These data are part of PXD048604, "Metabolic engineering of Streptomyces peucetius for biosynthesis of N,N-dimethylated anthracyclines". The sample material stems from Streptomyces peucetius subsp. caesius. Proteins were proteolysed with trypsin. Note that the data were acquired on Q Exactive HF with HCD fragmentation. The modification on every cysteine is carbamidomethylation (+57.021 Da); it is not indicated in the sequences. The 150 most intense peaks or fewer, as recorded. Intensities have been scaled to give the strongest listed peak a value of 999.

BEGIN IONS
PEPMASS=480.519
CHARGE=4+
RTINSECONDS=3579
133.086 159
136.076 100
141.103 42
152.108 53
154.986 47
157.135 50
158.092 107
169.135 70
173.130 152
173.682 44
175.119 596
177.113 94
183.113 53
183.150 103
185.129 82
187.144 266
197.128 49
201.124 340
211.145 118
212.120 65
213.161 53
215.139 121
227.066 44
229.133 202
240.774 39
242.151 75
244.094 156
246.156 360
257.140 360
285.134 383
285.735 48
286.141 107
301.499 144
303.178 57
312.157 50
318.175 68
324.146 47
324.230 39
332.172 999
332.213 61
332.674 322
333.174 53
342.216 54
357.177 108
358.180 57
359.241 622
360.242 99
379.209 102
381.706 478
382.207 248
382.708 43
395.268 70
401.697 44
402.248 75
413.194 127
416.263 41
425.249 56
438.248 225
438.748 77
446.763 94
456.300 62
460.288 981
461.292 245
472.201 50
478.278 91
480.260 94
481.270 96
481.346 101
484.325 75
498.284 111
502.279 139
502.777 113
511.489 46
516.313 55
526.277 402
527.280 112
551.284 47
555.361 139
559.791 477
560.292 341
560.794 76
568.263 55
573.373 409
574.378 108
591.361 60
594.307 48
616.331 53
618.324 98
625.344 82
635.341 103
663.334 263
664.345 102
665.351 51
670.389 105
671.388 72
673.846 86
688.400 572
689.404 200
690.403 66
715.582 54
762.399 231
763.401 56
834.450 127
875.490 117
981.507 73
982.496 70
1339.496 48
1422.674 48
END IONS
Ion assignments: 175.119 [y1]; 246.156 [y2]; 359.241 [y3]; 460.288 [y4]; 573.373 [y5]; 688.400 [y6]; 285.134 [b2]; 413.194 [b4]; 526.277 [b5]; 663.334 [b6]; 332.172 [b6++]; 762.399 [b7]; 381.706 [b7++]; 875.490 [b8]; 438.248 [b8++]; 502.279 [b9++]; 559.791 [b10++]; 616.331 [b11++]; 673.846 [b12++]; 158.092 [y1-NH3]; 229.133 [y2-NH3]; 342.216 [y3-NH3]; 555.361 [y5-H2O]; 670.389 [y6-H2O]; 324.146 [b3-H2O]; 257.140 [a2]; 498.284 [a5]; 635.341 [a6]; 157.135 [internal AL-CO]; 185.129 [internal AL]; 187.144 [internal LT-CO]; 197.128 [internal LT-H2O]; 213.161 [internal VL]; 215.139 [internal LT]; 242.151 [internal LQ]; 244.094 [internal QD]; 357.177 [internal LQD]; 379.209 [internal GALH]; 472.201 [internal QDID]; 478.278 [internal HVLQ]; 286.141 [b2 M+1]; 332.674 [b6++ M+1]; 333.174 [b6++ M+2]; 358.180 [internal LQD M+1]; 360.242 [y3 M+1]; 382.207 [b7++ M+1]; 382.708 [b7++ M+2]; 438.748 [b8++ M+1]; 461.292 [y4 M+1]; 502.777 [b9++ M+1]; 527.280 [b5 M+1]; 560.292 [b10++ M+1]; 560.794 [b10++ M+2]; 574.378 [y5 M+1]; 671.388 [y6-H2O M+1]; 689.404 [y6 M+1]; 690.403 [y6 M+2]; 763.401 [b7 M+1]
ID: HFGALHVLQDIDLTIAR (99%)
PTMs: none
Chemical formula: C87H139N25O24
Theoretical neutral mass: 1918.0425 Da
Explained intensity: 76%
Bond coverage: 14 of 16
Precursor neutral mass: 1918.047 Da